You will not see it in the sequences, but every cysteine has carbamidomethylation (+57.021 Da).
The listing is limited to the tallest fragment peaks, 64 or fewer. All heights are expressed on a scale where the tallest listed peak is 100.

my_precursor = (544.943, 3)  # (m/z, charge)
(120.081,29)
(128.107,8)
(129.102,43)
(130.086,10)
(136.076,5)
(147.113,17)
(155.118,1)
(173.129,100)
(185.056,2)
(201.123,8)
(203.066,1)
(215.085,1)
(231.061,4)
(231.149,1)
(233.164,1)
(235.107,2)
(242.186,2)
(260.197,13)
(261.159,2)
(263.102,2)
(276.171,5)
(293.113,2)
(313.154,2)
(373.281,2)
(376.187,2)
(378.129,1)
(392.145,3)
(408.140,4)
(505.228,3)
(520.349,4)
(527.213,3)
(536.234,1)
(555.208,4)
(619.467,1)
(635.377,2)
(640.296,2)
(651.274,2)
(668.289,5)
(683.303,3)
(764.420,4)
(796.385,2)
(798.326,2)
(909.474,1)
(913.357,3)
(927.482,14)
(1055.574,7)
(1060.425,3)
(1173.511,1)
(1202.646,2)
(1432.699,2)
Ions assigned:
173.129 → a2
129.102 → y1-H2O
120.081 → immonium F
147.113 → y1
927.482 → y7
260.197 → y2
130.086 → y1-NH3
201.123 → b2
1055.574 → y8
276.171 → int FK
136.076 → immonium Y
555.208 → int YEDF
764.420 → y6
408.140 → int YED
520.349 → y4
231.061 → int DD
392.145 → int EDF
505.228 → int EDFI
1432.699 → y11
263.102 → int DF
376.187 → int DFI
635.377 → y5
373.281 → y3
235.107 → int DF-CO
293.113 → int YE
1202.646 → y9
261.159 → int FI
242.186 → y2-H2O
203.066 → int DD-CO
233.164 → int FI-CO
378.129 → int DDF
536.234 → int KYED
909.474 → y7-H2O
Peptide: SIDDFKYEDFIIK - firm
Monoisotopic mass: 1631.8083 Da
Share of listed intensity explained: 87%
Bonds covered: 10 of 12
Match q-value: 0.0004
Order not fixed by the main ion series: S1-I2

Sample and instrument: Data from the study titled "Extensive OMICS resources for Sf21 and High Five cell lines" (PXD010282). The study's record names Spodoptera frugiperda and Trichoplusia ni. Experimental condition: strain: Sf21; material: cells; extract: tryptic peptides, high pH reversed-phase prefractionated; method: MaxQuant Andromeda peak list, HCD FTMS. enzyme=trypsin. Charge deconvolution was applied to those fragments whose charge was readable.